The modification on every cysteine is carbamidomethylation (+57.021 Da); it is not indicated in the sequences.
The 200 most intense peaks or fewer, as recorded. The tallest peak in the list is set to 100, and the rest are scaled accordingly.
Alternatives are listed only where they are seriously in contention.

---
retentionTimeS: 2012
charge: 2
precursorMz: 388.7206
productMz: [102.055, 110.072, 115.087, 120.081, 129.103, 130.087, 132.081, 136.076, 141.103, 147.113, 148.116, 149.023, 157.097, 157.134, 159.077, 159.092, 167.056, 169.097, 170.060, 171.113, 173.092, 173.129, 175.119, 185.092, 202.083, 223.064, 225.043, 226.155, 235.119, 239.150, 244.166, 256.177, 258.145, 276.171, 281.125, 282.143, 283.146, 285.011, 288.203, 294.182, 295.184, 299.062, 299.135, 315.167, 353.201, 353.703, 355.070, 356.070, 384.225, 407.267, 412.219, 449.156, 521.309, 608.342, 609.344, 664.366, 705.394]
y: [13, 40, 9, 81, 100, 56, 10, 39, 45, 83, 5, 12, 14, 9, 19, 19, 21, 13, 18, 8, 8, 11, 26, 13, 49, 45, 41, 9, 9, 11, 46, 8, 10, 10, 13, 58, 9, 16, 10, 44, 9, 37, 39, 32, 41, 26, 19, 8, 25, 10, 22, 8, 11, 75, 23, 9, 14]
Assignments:
* 147.113 = y1 +K
* 294.182 = y2 +F
* 407.267 = y3 +L
* 521.309 = y4 +N
* 608.342 = y5 +S
* 705.394 = y6 +P
* 353.201 = y6++
* 169.097 = b2 +AP
* 129.103 = y1-H2O
* 130.087 = y1-NH3
* 276.171 = y2-H2O
* 141.103 = a2
* 281.125 = PSN-H2O internal
* 299.135 = PSN internal
* 315.167 = SNL internal
* 412.219 = PSNL internal
* 120.081 = imm(F)
* 148.116 = y1 isotope
* 295.184 = y2 isotope
* 353.703 = y6++ isotope
* 609.344 = y5 isotope
Best hit: APSNLFK, probability 99%
Mods: none; Elemental formula: C36H57N9O10; Theoretical neutral mass: 775.4228 Da; Error: +4.9 ppm; Explained intensity: 51%; Backbone bonds with an ion: 6 of 6; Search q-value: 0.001; Precursor neutral mass: 775.427 Da; Order not shown by the fragments: none

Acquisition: Derived from Equus caballus. Sample conditions: material: synovial fluid; extract: ProteoMiner depleted. The proteins had been digested by trypsin. Instrument = Q Exactive.